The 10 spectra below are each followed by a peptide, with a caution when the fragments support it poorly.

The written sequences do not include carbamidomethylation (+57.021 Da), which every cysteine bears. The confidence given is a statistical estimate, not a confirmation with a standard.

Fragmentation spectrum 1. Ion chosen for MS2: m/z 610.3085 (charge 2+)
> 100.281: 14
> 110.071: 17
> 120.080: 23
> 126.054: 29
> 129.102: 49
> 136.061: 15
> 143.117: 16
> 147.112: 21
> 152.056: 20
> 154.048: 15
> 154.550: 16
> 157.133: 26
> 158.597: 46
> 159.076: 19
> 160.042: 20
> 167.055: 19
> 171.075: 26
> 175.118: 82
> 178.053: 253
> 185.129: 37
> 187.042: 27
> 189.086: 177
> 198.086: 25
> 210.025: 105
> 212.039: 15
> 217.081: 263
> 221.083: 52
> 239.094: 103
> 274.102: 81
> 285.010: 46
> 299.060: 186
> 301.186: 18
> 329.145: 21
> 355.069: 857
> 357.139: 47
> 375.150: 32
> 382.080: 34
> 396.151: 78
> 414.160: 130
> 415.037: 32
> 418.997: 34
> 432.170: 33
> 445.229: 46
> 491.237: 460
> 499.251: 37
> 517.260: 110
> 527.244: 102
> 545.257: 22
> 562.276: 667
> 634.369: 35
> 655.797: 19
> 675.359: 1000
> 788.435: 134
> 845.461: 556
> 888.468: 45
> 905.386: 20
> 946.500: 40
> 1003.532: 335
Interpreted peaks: {"int IA-CO": 157.133, "int GT": 159.076, "y1": 175.118, "int IA": 185.129, "a2": 189.086, "b2": 217.081, "b3": 274.102, "b4-H2O": 357.139, "b4": 375.150, "b5-H2O": 414.160, "b5": 432.170, "y5": 491.237, "a6": 517.260, "b6-H2O": 527.244, "b6": 545.257, "y6": 562.276, "y7": 675.359, "y8": 788.435, "y9": 845.461, "y10": 946.500, "y11": 1003.532}
Plausible peptides:
* SEGTGIIAGGAMR	confident, 99%
Intensity explained: 64%; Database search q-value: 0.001; Peptide ends: one end was not made by the enzyme

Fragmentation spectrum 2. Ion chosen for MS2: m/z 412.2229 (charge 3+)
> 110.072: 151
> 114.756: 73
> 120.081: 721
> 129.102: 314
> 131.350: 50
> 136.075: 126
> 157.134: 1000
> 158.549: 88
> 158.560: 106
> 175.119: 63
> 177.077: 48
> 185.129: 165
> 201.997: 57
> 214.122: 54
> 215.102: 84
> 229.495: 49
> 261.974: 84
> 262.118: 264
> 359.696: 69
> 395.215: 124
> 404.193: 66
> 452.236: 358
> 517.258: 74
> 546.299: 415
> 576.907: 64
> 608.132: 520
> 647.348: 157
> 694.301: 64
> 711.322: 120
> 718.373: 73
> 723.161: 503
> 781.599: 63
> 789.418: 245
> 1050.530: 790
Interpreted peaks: {"imm(F)": 120.081, "a2": 157.134, "y1": 175.119, "b2": 185.129, "int FN": 262.118, "y7++": 359.696, "y8++": 395.215, "int FNAA": 404.193, "y9++": 452.236, "y10-NH3++": 517.258, "y5": 546.299, "y6": 647.348, "y8": 789.418, "y10": 1050.530}
Plausible peptides:
* AIFNAATGKADR	confident, 99%
Intensity explained: 63%; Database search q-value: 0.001; Peptide ends: one end was not made by the enzyme

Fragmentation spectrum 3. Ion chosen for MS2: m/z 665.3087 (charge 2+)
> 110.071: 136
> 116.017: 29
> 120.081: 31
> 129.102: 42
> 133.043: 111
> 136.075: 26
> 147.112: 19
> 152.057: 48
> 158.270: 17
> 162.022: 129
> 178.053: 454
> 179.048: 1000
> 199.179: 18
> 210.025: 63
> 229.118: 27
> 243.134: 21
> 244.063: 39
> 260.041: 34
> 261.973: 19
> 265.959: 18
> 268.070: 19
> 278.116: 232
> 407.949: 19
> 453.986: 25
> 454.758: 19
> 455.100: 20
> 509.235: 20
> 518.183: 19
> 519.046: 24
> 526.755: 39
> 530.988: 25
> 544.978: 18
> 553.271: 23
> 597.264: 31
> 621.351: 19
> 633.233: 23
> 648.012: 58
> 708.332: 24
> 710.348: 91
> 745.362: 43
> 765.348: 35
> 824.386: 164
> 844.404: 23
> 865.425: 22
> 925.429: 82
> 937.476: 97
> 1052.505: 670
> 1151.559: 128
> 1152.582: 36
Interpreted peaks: {"imm(H)": 110.071, "imm(C(cam))": 133.043, "y1": 179.048, "int DL": 229.118, "y2": 278.116, "b10++": 526.755, "b6": 597.264, "b7": 710.348, "b8": 824.386, "b9": 937.476, "b10": 1052.505, "b11": 1151.559}
Plausible peptides:
* STVGHDLNLDVC	confident, 99%
Intensity explained: 63%; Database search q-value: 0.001; Peptide ends: one end was not made by the enzyme

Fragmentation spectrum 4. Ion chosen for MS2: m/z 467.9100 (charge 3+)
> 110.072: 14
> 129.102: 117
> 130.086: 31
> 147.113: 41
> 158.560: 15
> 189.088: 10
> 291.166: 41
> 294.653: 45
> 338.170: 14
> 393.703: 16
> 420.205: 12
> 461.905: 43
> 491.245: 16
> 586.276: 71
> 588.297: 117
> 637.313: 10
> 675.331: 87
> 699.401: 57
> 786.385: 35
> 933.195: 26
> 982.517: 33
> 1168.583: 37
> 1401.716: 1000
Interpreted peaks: {"y1-H2O": 129.102, "y1-NH3": 130.086, "y1": 147.113, "y3": 291.166, "y6++": 294.653, "y7++": 338.170, "y4": 420.205, "parent-H2O+++": 461.905, "y5": 491.245, "y6": 588.297, "y7": 675.331, "b9": 982.517, "b11": 1168.583, "parent": 1401.716}
Plausible peptides:
* M[Oxidation]RLNT[Dehydrated]LSPAEGSK	probable, 85%
Intensity explained: 87%; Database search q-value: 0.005

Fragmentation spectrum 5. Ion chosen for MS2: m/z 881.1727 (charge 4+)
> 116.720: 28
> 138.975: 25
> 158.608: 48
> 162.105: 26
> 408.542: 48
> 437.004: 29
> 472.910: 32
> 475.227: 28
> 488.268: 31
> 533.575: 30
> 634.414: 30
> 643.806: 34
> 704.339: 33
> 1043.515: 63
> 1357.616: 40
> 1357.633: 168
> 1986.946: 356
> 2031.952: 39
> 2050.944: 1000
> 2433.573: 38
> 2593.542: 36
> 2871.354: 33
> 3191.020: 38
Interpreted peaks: none made
Plausible peptides: no reliable match

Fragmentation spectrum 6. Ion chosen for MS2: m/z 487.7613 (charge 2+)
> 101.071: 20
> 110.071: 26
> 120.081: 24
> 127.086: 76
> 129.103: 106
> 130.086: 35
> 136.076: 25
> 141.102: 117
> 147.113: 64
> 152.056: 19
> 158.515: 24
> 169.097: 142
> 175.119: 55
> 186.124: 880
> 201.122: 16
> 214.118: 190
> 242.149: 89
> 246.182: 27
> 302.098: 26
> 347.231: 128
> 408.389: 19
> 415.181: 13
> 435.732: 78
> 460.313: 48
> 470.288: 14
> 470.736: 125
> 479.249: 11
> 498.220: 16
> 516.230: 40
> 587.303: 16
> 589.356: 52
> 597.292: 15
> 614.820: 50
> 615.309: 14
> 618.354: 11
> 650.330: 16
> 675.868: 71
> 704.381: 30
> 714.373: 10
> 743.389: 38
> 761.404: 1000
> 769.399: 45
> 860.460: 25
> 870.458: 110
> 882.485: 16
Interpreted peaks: {"y1-H2O": 129.103, "y1-NH3": 130.086, "y1": 147.113, "a2": 186.124, "int TV": 201.122, "b2": 214.118, "y2": 246.182, "int GDE": 302.098, "y3": 347.231, "int GDEI": 415.181, "y4": 460.313, "parent-NH3++": 479.249, "y5": 589.356, "y6": 704.381, "y7-H2O": 743.389, "y7": 761.404}
Plausible peptides:
* NVGDEITVK	confident, 99%
Intensity explained: 67%; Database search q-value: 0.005; Peptide ends: one end was not made by the enzyme

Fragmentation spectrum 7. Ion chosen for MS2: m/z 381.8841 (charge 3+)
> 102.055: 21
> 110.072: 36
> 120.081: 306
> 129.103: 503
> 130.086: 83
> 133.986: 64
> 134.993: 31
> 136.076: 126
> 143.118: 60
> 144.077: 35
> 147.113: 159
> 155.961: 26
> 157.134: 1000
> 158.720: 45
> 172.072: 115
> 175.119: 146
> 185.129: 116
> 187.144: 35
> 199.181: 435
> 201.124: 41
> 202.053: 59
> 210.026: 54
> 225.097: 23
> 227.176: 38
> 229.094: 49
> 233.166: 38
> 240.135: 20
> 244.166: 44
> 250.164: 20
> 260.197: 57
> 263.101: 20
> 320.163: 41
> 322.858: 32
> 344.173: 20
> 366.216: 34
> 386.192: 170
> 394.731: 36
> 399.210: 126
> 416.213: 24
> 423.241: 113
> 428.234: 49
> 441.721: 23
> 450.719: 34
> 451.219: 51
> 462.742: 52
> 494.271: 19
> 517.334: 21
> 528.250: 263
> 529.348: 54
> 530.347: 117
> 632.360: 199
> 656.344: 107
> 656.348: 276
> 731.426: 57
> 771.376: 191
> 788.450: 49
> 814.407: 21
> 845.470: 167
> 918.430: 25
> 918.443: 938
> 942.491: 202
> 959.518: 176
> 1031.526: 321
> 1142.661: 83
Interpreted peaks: {"imm(E)": 102.055, "y1-H2O": 129.103, "y1-NH3": 130.086, "y1": 147.113, "a2": 157.134, "b2": 185.129, "int NGG": 229.094, "y4-H2O++": 250.164, "y2": 260.197, "y6++": 366.216, "y7++": 394.731, "y8++": 423.241, "b6-H2O": 494.271, "y4": 517.334, "y5": 632.360, "y6": 731.426, "y7": 788.450, "y8": 845.470, "y9-NH3": 942.491, "y9": 959.518}
Plausible peptides:
* AINGGVDEKLK	confident, 99%
Intensity explained: 39%; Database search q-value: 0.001; Peptide ends: one end was not made by the enzyme

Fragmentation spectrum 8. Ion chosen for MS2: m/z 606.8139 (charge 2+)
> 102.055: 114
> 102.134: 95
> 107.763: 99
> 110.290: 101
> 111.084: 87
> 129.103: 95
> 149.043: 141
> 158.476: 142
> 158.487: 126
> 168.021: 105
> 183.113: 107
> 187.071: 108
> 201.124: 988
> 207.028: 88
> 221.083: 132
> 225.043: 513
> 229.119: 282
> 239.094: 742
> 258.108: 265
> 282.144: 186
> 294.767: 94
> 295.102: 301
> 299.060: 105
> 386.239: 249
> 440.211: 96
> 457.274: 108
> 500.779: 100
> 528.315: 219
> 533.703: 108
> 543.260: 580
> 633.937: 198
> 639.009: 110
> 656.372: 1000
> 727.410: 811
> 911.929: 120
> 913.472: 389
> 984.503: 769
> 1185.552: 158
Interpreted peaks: {"a1": 102.055, "y1-H2O": 129.103, "int GE": 187.071, "a2": 201.124, "b2": 229.119, "int AGE": 258.108, "b3-H2O": 282.144, "y4": 386.239, "y5": 457.274, "y6": 528.315, "y8": 656.372, "y9": 727.410, "y11": 913.472, "y12": 984.503}
Plausible peptides:
* EVAGEAGAAAPAAK	confident, 99%
Intensity explained: 56%; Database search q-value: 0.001; Peptide ends: one end was not made by the enzyme

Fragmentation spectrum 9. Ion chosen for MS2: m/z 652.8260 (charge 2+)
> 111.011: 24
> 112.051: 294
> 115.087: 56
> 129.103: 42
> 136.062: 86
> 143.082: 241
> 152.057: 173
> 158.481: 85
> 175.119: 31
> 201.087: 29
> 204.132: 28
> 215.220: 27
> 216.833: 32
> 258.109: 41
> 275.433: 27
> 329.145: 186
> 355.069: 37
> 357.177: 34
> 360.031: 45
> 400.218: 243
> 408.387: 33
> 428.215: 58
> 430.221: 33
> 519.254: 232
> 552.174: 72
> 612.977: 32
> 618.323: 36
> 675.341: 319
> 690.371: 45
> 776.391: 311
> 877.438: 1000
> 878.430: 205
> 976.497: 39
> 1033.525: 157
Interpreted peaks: {"a2": 115.087, "b2": 143.082, "y1": 175.119, "int AE": 201.087, "int AEG": 258.109, "b4": 329.145, "int AEGV": 357.177, "a5": 400.218, "b5": 428.215, "y9-H2O++": 430.221, "y5": 519.254, "y6": 618.323, "y7": 675.341, "y8": 776.391, "y9": 877.438, "y10": 976.497, "y11": 1033.525}
Plausible peptides:
* AAEGVTTGVSAADR	confident, 99%
Intensity explained: 70%; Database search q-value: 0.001; Peptide ends: one end was not made by the enzyme

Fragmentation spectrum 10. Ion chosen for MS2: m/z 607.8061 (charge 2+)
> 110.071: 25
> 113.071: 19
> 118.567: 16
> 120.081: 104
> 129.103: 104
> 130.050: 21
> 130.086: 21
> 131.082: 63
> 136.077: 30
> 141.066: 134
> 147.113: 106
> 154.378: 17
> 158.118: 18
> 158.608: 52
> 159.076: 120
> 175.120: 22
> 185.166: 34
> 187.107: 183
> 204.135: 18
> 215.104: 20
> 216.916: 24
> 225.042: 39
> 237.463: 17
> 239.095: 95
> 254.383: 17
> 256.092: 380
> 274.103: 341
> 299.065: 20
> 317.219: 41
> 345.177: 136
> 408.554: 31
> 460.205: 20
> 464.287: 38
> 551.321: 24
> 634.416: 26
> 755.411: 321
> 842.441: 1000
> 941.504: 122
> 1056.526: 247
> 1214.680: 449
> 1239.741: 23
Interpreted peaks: {"imm(F)": 120.081, "y1-H2O": 129.103, "y1-NH3": 130.086, "a2": 131.082, "b2-H2O": 141.066, "y1": 147.113, "b2": 159.076, "int VS": 187.107, "int DV": 215.104, "b3-H2O": 256.092, "b3": 274.103, "y3": 317.219, "b5": 460.205, "y4": 464.287, "y5": 551.321, "y7": 755.411, "y8": 842.441, "y9": 941.504}
Plausible peptides:
* GTDVSFGSFGLK	confident, 99%
Intensity explained: 69%; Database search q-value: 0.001; Peptide ends: one end was not made by the enzyme

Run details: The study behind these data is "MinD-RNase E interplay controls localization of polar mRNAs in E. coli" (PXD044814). Sampled organism(s): Escherichia coli. Proteins were digested with trypsin. Instrument = Q Exactive Plus. Fragment m/z values are singly charged equivalents where a charge could be assigned, and as recorded otherwise.